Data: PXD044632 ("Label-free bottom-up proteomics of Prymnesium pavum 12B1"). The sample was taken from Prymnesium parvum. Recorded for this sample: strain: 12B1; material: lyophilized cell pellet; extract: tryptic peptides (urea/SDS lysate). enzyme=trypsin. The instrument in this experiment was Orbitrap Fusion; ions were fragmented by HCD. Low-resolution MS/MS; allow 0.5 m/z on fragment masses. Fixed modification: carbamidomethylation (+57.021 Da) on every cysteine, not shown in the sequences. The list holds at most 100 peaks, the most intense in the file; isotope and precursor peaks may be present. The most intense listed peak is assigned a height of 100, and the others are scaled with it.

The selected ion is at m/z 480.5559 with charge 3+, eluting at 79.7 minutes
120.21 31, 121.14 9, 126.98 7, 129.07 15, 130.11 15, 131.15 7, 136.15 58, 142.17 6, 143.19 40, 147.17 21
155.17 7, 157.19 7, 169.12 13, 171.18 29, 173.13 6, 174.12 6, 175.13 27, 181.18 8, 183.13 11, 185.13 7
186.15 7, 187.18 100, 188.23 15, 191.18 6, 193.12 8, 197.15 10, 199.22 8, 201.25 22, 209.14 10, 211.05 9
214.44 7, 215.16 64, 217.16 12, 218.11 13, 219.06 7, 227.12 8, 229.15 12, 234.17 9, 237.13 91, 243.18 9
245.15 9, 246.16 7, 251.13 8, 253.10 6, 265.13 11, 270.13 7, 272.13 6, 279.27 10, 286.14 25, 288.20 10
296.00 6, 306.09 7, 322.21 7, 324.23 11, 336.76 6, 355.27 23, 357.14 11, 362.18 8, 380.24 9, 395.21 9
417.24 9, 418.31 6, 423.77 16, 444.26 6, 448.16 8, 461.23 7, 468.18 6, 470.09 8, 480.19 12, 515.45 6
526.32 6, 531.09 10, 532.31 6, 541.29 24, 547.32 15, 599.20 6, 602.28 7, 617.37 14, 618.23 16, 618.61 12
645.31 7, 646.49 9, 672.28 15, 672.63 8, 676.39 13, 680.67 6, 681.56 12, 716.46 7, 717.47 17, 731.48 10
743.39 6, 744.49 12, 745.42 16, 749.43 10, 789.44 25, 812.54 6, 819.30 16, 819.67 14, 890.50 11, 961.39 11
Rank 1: TYDVAAFMADHAK (secure, 99%)
Modified residues: none
Theoretical neutral mass: 1438.6551 Da
Error: -6.4 ppm
Source protein: Uncharacterized protein (AB1Y20_001598, A0AB34K876)
Protein positions: 802-814
Order not fixed by the main ion series: T1-Y2, A6-F7, A9-D10
Fragment ions:
120.21,Imm-F
136.15,Imm-Y
147.17,y1
218.11,y2
237.13,a2
265.13,b2
336.76,y6^2+
355.27,y3
362.18,b3-18
380.24,b3
461.23,b4-18
531.09,y10^2+
541.29,y5
672.28,y6
890.50,y8
961.39,y9